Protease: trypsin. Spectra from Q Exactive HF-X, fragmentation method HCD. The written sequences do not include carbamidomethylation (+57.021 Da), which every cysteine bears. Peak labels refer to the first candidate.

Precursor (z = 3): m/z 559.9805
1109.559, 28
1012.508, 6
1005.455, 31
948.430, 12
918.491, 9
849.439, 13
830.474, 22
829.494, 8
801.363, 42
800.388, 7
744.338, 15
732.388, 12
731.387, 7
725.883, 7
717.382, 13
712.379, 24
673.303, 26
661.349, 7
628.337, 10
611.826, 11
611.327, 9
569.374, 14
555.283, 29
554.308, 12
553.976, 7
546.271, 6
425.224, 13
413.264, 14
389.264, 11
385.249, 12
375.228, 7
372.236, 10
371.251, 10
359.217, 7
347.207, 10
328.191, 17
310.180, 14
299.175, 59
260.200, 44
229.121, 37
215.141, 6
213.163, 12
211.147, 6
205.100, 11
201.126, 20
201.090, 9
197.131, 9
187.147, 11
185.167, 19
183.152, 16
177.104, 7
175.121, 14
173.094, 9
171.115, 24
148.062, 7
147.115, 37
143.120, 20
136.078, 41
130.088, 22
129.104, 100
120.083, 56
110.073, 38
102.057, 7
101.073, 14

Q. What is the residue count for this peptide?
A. It has 14 residues.

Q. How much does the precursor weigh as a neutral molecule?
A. The expression (m/z − 1.00728) × 3 evaluates to 1676.920 Da.

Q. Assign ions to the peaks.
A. 147.115 -> y1 | 310.180 -> y2 | 611.327 -> y5 | 712.379 -> y6 | 849.439 -> y7 | 425.224 -> y7(2+) | 1012.508 -> y8 | 1109.559 -> y9 | 555.283 -> y9(2+) | 611.826 -> y10(2+) | 725.883 -> y12(2+) | 569.374 -> b5 | 829.494 -> b7 | 628.337 -> b11(2+) | 129.104 -> y1-H2O | 130.088 -> y1-NH3 | 211.147 -> b2-NH3 | 553.976 -> prec-H2O(3+) | 554.308 -> prec-NH3(3+) | 328.191 -> internal VEV | 102.057 -> E immonium | 110.073 -> H immonium | 136.078 -> Y immonium

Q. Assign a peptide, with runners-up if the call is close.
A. KVEVLPYHTMGLYK
Est. probability: 99%